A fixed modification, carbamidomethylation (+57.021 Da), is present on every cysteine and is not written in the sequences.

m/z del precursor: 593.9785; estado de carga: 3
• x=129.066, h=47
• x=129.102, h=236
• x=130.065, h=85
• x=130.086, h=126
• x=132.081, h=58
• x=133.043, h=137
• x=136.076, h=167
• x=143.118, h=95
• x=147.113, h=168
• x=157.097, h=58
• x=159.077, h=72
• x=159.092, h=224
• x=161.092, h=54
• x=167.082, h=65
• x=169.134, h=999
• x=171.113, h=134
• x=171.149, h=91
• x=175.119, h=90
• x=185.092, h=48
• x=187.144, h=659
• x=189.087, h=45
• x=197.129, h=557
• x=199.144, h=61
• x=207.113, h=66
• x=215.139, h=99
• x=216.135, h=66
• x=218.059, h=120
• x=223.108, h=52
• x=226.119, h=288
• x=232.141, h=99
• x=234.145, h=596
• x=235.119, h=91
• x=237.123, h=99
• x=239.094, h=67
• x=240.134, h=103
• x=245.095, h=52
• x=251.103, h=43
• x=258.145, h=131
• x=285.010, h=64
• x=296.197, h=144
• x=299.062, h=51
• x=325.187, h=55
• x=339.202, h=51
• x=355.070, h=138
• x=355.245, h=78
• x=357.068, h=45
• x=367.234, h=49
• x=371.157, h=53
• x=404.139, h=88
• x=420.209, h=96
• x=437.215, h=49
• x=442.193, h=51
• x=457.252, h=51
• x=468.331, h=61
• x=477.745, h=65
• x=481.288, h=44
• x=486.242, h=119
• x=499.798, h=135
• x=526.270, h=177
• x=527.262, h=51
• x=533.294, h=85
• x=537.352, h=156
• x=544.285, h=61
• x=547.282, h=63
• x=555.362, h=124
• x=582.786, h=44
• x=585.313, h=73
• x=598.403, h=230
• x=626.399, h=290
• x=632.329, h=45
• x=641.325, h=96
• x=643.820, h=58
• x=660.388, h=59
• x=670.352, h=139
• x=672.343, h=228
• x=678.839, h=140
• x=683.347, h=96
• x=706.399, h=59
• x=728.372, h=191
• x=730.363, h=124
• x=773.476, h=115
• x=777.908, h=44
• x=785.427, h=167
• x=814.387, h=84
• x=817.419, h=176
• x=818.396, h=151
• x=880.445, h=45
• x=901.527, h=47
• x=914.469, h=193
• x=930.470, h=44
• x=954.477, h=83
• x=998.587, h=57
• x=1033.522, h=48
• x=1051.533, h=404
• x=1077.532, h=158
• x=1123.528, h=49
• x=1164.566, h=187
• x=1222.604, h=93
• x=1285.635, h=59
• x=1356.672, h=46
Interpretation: GAPVVASFPHFHLADSK - 0.99
PTMs: none | Formula: C83H122N22O22 | Calculated monoisotopic mass: 1778.9104 Da | Precursor error: +1.8 ppm | Cleavages seen: 13 of 16 | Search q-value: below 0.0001 | Source protein: Lysosome membrane protein 2 (LOC127370461, A0A8C4F2D3) | Residues: 338-354 | Order taken from the database: G1-A2, S7-F8, A14-D15
Matched peaks: {"y1": 147.113, "y2": 234.145, "y4": 420.209, "y5": 533.294, "y6": 670.352, "y7": 817.419, "y8": 954.477, "y8^2": 477.745, "y9": 1051.533, "y9^2": 526.270, "y11": 1285.635, "y12": 1356.672, "y12^2": 678.839, "y13^2": 728.372, "y14^2": 777.908, "b2": 129.066, "b3": 226.119, "b4": 325.187, "y1-H2O": 129.102, "y1-NH3": 130.086, "y2-H2O": 216.135, "y5-H2O^2": 258.145, "y9-H2O": 1033.522, "int. PVV": 296.197, "int. APVV": 367.234, "int. HLAD": 437.215, "int. PHFHL": 632.329}

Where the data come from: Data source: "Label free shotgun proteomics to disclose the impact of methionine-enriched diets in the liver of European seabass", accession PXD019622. Species sampled: Dicentrarchus labrax. The sample: material: liver; time: 85 days of feeding. Cleaved with trypsin. Acquired on Q Exactive.